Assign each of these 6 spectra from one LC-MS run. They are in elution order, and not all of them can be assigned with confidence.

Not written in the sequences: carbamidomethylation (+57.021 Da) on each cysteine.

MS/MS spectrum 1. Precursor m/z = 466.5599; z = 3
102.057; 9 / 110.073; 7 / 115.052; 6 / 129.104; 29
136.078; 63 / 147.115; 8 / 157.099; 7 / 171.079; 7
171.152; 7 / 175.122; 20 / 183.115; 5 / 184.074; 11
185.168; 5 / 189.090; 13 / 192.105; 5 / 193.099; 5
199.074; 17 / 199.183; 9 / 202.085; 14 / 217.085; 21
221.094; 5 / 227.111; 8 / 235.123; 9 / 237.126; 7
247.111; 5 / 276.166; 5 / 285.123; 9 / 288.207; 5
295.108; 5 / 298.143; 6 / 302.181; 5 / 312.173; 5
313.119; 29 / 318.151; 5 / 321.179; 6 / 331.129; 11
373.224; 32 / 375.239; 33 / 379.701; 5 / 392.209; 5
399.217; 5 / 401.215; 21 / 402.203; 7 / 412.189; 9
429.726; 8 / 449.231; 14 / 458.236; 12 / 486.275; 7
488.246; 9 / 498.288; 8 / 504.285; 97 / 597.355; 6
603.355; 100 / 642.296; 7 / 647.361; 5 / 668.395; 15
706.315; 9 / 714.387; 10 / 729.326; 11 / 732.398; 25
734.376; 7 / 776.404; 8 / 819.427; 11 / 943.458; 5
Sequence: YGPHTLSGD(-h2o)DPTR (prob. 0.55); else YGPHTLSGDD(-h2o)PTR (prob. 0.10); else other (prob. 0.35)
Same sequence; the site is what is uncertain.
Peaks accounted for (top candidate):
y(1)+ 175.122
y(2)+ 276.166
y(3)+ 373.224
y(4)+ 488.246
y(6)+ 642.296
y(7)+ 729.326
y(9)+ 943.458
b(2)+ 221.094
b(3)+ 318.151
a(2)+ 193.099
imm H 110.073
imm Y 136.078

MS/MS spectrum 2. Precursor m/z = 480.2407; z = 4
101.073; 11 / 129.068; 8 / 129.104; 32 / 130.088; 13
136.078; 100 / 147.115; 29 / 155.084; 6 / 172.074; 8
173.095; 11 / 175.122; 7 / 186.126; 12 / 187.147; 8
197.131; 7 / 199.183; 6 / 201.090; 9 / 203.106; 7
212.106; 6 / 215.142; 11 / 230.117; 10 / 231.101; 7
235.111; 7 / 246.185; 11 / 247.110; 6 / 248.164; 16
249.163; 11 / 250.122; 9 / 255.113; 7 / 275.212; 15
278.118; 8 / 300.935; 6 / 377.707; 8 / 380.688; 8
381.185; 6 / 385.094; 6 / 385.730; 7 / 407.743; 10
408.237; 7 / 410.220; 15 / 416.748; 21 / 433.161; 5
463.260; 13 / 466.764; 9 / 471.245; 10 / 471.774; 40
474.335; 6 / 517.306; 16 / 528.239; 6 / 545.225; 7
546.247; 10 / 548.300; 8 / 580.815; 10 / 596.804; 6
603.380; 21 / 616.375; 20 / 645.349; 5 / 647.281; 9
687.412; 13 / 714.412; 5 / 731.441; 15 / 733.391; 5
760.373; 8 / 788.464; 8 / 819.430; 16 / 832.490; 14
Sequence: ITESDYNYIN(deam)EKGDKK (prob. 0.85); else other (prob. 0.15)
Mods: deamidation on N10; Matched intensity: 37%; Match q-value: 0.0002; From protein: Extracellular electron transfer flavoprotein PplA (pplA, A0AAW9K6Z1); Protein positions: 94-109
Peaks accounted for:
y(1)+ 147.115
y(2)+ 275.212
y(7)+ 819.430
y(7)++ 410.220
y(8)++ 466.764
y(9)++ 548.300
b(2)+ 215.142
b(5)+ 546.247
y(1)-H2O+ 129.104
y(1)-NH3+ 130.088
y(10)-NH3++ 596.804
b(2)-H2O+ 197.131
b(5)-H2O+ 528.239
a(2)+ 187.147
int(TESD) 433.161
imm Y 136.078

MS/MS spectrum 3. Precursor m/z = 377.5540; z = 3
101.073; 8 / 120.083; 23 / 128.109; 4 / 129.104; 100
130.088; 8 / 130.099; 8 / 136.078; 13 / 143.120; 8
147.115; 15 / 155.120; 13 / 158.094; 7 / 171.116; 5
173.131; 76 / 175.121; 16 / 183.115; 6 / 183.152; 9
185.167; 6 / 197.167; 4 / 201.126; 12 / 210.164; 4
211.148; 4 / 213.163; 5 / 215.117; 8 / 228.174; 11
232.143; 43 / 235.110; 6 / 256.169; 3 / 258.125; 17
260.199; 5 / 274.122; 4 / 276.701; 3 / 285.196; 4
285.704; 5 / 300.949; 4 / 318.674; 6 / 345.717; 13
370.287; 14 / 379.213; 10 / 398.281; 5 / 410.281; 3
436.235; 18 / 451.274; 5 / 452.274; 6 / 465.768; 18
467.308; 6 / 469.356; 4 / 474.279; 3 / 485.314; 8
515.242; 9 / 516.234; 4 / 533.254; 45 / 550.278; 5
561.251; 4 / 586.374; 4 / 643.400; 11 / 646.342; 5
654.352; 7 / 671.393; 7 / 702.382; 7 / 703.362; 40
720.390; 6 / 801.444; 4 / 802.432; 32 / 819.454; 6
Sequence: unidentified

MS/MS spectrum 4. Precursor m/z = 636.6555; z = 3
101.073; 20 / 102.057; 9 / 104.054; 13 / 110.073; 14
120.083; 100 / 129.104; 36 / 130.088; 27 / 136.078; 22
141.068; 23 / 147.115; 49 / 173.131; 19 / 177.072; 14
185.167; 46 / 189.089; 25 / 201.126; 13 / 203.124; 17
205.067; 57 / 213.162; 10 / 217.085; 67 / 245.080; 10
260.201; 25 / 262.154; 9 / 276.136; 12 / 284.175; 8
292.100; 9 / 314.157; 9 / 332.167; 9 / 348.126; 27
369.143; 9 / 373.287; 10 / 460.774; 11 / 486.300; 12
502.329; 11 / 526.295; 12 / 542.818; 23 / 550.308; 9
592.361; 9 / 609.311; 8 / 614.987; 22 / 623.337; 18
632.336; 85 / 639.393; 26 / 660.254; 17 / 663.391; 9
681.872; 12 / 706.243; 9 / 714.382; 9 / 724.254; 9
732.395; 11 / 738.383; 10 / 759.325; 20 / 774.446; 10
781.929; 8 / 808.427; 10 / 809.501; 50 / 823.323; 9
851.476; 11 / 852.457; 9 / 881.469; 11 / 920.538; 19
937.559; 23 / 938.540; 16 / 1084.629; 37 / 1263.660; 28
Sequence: M(ox)GSSTDQ(deam)VFQGIHELIK isolated at M+1 (prob. 0.90)
Mods: oxidation on M1 and deamidation on Q7; Matched intensity: 63%; From protein: DnaD domain-containing protein (RAK27_17670, A0AAW9JXY4); Protein positions: 61-77
Peaks accounted for:
y(1)+ 147.115
y(2)+ 260.201
y(3)+ 373.287
y(4)+ 502.329
y(5)+ 639.393
y(7)+ 809.501
y(8)+ 937.559
y(9)+ 1084.629
y(9)++ 542.818
y(12)++ 714.382
y(14)++ 808.427
b(2)+ 205.067
b(3)+ 292.100
b(7)+ 724.254
b(8)+ 823.323
y(1)-H2O+ 129.104
y(1)-NH3+ 130.088
y(8)-NH3+ 920.538
y(8)-NH3++ 460.774
b(2)-CH4SO+ 141.068
b(7)-CH4SO+ 660.254
b(7)-H2O+ 706.243
b(14)-NH3++ 759.325
a(2)+ 177.072
parent-CH4SO+++ 614.987
int(ST) 189.089
int(TD) 217.085
int(DQ(deam)) 245.080
int(FQ) 276.136
imm Q 101.073
imm E 102.057
imm M 104.054
imm H 110.073
imm F 120.083

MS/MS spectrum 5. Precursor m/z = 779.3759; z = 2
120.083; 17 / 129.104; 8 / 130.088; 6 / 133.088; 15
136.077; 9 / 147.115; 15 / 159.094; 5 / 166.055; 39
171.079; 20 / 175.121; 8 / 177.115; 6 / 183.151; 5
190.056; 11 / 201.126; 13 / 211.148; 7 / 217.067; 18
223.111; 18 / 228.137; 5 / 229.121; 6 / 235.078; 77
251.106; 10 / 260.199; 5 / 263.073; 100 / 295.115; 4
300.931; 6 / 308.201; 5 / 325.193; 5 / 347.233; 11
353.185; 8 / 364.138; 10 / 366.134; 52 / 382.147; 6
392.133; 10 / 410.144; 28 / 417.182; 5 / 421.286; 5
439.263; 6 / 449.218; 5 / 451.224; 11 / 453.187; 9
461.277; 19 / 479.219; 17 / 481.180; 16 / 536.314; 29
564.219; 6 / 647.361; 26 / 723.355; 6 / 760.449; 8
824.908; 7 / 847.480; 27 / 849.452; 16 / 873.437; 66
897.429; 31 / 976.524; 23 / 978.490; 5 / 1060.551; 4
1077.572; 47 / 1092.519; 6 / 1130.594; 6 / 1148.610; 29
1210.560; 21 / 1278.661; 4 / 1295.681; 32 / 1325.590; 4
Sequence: N(deam)M(ox)FATESIWNSIK (prob. 0.99)
Mods: deamidation on N1 and oxidation on M2; Matched intensity: 53%; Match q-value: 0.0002
Peaks accounted for:
y(1)+ 147.115
y(2)+ 260.199
y(3)+ 347.233
y(4)+ 461.277
y(5)+ 647.361
y(6)+ 760.449
y(7)+ 847.480
y(8)+ 976.524
y(9)+ 1077.572
y(10)+ 1148.610
y(11)+ 1295.681
b(2)+ 263.073
b(3)+ 410.144
b(4)+ 481.180
y(1)-H2O+ 129.104
y(1)-NH3+ 130.088
y(9)-NH3+ 1060.551
y(10)-H2O+ 1130.594
y(11)-NH3+ 1278.661
b(3)-H2O+ 392.133
b(4)-CH4SO+ 417.182
b(5)-H2O+ 564.219
a(2)+ 235.078
a(3)+ 382.147
a(4)+ 453.187
int(SI) 201.126
int(M(ox)F) 295.115
imm F 120.083
imm W 159.094

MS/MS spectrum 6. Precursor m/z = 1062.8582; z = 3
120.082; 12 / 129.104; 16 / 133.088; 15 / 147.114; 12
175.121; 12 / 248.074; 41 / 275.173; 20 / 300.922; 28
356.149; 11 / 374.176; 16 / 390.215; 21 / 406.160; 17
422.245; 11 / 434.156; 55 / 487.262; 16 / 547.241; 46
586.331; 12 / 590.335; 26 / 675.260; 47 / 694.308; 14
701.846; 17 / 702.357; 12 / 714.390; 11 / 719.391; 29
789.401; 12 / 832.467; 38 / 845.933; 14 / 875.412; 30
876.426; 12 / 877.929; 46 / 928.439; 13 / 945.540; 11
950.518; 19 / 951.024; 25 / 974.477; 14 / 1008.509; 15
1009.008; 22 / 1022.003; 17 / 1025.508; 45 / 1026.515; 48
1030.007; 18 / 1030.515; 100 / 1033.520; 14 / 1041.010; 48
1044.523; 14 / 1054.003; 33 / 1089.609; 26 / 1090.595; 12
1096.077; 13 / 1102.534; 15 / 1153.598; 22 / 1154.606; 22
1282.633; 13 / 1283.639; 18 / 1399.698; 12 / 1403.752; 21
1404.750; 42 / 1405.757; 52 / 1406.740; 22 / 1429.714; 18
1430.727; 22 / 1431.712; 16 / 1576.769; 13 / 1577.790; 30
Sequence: VCEPFELVQIDTPEEYM(ox)GSIIESLSQR isolated at M+1 (prob. 0.90)
Mods: oxidation on M17; Matched intensity: 24%; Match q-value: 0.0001; From protein: Large ribosomal subunit assembly factor BipA (typA, A0AAW9JUU0); Protein positions: 400-426
Peaks accounted for:
y(1)+ 175.121
y(3)+ 390.215
y(5)+ 590.335
y(6)+ 719.391
y(7)+ 832.467
y(8)+ 945.540
y(10)+ 1089.609
y(12)+ 1399.698
y(15)++ 877.929
y(16)++ 928.439
b(7)+ 875.412
b(8)+ 974.477
b(9)+ 1102.534
b(12)+ 1431.712
y(6)-NH3+ 702.357
y(15)-CH4SO++ 845.933
y(18)-H2O++ 1033.520
imm F 120.082

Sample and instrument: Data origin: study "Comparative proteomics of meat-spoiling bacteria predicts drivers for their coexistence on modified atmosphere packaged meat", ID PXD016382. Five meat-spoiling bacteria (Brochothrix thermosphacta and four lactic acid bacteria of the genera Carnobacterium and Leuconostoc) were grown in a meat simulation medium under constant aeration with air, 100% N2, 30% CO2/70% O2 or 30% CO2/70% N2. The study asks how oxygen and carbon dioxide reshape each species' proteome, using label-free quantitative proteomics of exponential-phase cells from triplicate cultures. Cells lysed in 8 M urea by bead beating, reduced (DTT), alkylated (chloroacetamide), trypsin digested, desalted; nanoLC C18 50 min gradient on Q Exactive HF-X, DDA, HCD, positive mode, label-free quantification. Conditions of this sample: material: bacterial cells; medium: meat simulation medium; time: exponential growth phase. The protease here was trypsin. Tandem mass spectra were obtained on Q Exactive HF-X by means of HCD fragmentation.